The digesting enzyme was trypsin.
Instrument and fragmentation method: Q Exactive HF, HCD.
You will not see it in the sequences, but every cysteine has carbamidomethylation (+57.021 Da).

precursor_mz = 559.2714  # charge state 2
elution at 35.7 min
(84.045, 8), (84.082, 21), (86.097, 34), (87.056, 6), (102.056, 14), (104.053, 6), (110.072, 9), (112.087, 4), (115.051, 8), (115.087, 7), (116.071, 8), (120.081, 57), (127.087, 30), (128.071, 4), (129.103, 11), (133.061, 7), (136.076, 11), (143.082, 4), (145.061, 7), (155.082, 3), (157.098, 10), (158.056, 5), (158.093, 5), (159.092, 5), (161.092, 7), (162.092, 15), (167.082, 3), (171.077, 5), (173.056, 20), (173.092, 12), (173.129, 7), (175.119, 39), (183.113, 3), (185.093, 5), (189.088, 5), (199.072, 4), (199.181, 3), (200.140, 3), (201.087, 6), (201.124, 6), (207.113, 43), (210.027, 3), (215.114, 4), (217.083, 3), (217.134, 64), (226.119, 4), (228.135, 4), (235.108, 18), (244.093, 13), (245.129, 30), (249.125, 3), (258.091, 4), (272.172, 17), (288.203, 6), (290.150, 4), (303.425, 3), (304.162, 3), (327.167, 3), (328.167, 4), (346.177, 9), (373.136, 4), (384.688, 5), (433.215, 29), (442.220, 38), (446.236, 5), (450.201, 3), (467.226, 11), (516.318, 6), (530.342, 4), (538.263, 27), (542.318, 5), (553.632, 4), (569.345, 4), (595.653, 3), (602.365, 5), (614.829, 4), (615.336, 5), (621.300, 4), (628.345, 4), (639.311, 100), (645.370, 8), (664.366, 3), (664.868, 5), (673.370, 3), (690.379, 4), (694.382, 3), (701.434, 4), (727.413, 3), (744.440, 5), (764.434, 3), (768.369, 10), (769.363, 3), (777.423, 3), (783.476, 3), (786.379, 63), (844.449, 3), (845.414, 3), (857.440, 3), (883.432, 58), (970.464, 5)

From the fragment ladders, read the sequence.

At charge 2+, a precursor m/z of 559.2714 gives a neutral mass of 1116.528 Da.

The y series goes from the C-terminus, and its starting value is water plus a proton (19.018):
y1 175.119: +156.101 = R
y2 304.162: +129.043 = E
y3 467.226: +163.064 = Y
y4 538.263: +71.037 = A
y5 639.311: +101.048 = T
y6 786.379: +147.068 = F
y7 883.432: +97.053 = P
y8 970.464: +87.032 = S
Gap between the last y ion and the whole peptide (MH+): 147.07 = F

The match is FSPFTAYER (calculated mass 1116.524 Da).

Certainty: 0.99
Fragment annotation: 84.045 is immonium E-H2O, 102.056 is immonium E, 112.087 is immonium R-NH3, 120.081 is immonium F, 136.076 is immonium Y, 155.082 is internal-TA-H2O, 157.098 is internal-SP-CO, 158.093 is y1-NH3, 167.082 is internal-SP-H2O, 173.092 is internal-TA, 175.119 is y1, 185.093 is internal-SP, 207.113 is a2, 217.134 is internal-PF-CO, 235.108 is b2, 245.129 is internal-PF, 249.125 is internal-FT, 304.162 is y2, 328.167 is internal-PFT-H2O, 346.177 is internal-PFT, 384.688 is y6-H2O²⁺, 433.215 is y7-H2O²⁺, 442.220 is y7²⁺, 450.201 is y3-NH3, 467.226 is y3, 538.263 is y4, 621.300 is y5-H2O, 639.311 is y5, 768.369 is y6-H2O, 786.379 is y6, 883.432 is y7, 970.464 is y8